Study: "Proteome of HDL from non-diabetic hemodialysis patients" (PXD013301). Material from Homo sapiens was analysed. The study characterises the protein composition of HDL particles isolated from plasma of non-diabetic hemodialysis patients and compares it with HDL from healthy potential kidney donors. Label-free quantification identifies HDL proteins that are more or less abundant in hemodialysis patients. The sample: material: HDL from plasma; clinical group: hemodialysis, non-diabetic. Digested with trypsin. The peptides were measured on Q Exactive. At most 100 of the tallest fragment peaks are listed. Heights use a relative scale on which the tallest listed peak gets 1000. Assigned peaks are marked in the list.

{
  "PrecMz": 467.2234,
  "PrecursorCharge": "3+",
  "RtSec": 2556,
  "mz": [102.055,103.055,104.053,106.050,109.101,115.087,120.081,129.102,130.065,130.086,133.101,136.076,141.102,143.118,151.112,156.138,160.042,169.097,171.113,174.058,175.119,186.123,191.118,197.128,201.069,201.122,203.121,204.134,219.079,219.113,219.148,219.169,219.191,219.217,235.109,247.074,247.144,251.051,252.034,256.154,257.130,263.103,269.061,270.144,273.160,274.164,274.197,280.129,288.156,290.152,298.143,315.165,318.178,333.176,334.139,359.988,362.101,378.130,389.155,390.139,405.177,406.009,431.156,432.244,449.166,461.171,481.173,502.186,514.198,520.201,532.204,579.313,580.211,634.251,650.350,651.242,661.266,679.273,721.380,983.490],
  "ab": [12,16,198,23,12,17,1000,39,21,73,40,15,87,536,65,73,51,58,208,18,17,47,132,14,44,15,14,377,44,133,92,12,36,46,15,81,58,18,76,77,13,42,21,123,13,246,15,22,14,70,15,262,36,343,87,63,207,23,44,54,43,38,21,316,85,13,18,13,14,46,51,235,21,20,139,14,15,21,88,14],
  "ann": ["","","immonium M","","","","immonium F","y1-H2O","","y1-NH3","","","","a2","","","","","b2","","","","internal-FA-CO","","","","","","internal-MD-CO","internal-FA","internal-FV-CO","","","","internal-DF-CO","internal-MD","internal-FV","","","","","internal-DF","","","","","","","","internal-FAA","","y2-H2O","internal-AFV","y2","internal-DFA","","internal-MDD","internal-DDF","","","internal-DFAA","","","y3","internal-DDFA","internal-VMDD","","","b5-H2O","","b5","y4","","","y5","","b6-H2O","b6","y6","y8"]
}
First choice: AVMDDFAAFVE[Carbamidomethyl]K (tentative, 50%) or AVMDDFAAFVEK[Carbamidomethyl] (speculative, 25%) or something unlisted (speculative, 25%)
Same sequence; the site is what is uncertain.
Measured neutral mass: 1398.648 Da